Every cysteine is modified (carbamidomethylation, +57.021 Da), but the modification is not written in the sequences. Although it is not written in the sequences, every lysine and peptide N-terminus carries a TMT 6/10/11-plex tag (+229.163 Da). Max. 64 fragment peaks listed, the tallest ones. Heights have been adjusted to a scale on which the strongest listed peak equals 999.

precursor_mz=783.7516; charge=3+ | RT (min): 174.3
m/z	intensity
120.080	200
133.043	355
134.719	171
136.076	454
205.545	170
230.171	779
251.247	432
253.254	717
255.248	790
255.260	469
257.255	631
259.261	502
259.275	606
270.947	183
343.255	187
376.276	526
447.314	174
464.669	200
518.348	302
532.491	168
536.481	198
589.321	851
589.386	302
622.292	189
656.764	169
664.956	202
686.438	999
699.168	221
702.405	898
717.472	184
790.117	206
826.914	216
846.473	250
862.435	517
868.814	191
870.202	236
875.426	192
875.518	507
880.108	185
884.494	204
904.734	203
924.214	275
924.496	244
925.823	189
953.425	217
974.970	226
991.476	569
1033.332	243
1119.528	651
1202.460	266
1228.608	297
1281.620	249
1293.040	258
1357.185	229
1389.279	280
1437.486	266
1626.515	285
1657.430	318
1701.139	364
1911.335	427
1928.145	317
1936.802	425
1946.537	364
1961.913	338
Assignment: LMDLCEQLSALCPAAAK
Conf.: 0.99
Elemental formula: C95[13C]8H175N23[15N]2O30S3
Monoisotopic mass: 2348.2308 Da
Matched intensity: 33%
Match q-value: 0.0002
Observed mass: 2348.233 Da
Residues whose order the peaks leave open: M2-D3, L8-L11
Assigned peaks:
y1 +K 376.276
y2 +A 447.314
y3 +A 518.348
y4 +A 589.386
y5 +P 686.438
y6 +C 846.473
b1 +L 343.255
b3 +MD 589.321
b4 +L 702.405
b5 +C 862.435
b6 +E 991.476
b7 +Q 1119.528
C(cam) immonium 133.043
cleaved tag 230.171

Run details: The sample was obtained from Mytilus galloprovincialis. The sample: material: oocytes; multiplexed conditions: seawater control, DMSO 1.5 M, ethylene glycol 1.5 M, each cryoprotectant with flash freezing or monitored slow freezing; fraction: 7. Proteins were digested with trypsin. Instrument for these spectra: LTQ Orbitrap Elite.